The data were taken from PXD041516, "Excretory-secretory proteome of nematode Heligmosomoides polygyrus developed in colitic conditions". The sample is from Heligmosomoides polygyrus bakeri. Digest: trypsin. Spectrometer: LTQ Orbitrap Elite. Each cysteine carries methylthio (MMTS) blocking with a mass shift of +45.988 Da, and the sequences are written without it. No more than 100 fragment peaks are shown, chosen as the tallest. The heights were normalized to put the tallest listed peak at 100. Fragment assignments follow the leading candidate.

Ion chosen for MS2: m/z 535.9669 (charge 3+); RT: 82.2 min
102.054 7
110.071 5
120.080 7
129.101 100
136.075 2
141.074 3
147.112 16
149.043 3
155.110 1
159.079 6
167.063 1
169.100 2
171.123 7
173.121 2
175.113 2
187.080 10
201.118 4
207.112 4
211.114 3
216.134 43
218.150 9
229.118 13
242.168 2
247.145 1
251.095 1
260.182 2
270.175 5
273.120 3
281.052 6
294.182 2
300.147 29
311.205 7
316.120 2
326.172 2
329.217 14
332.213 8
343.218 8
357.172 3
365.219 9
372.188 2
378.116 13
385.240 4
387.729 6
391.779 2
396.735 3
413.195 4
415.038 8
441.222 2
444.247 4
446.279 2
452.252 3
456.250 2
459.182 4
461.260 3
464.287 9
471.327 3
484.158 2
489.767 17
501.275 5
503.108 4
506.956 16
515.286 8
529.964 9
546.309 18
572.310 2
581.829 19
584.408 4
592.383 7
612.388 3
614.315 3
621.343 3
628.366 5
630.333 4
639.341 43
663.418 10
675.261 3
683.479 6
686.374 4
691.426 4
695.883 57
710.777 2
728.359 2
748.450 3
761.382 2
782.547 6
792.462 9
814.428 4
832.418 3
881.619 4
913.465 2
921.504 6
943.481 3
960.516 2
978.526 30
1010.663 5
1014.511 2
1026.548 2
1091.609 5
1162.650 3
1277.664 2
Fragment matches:
- immonium E, 102.05
- immonium F, 120.08
- y1-H2O, 129.10
- y1, 147.11
- b2, 216.13
- y2, 218.15
- internal-ID, 229.12
- internal-VF, 247.15
- b3-H2O, 311.21
- b3, 329.22
- y6++, 332.21
- y3, 365.22
- y7-H2O++, 387.73
- y7++, 396.74
- b4, 444.25
- y4-H2O, 446.28
- y8-H2O++, 452.25
- y8++, 461.26
- y4, 464.29
- y9++, 489.77
- y14+++, 506.96
- b5, 515.29
- precursor-H2O+++, 529.96
- y10++, 546.31
- y11++, 581.83
- y5, 592.38
- b12++, 621.34
- b6, 628.37
- y12-H2O++, 630.33
- y12++, 639.34
- y6, 663.42
- y13++, 695.88
- y7, 792.46
- b8, 814.43
- y8, 921.50
- b9, 943.48
- y9-H2O, 960.52
- y9, 978.53
- b10, 1014.51
- y10, 1091.61
- y11, 1162.65
- y12, 1277.66
Rank 1: SKIDALGEEAKVFAK
Confidence in the match: 99%
Runners-up: -
PTMs: none; Monoisotopic mass: 1604.8774 Da; Precursor error: +0.9 ppm; Cleavages seen: 14 of 14; Source protein: Fatty-acid and retinol-binding protein 1 (HPBE_LOCUS23575, A0A183GLK6); Protein's organism: Heligmosomoides polygyrus; Neutral mass: 1604.879 Da; Order not fixed by the main ion series: none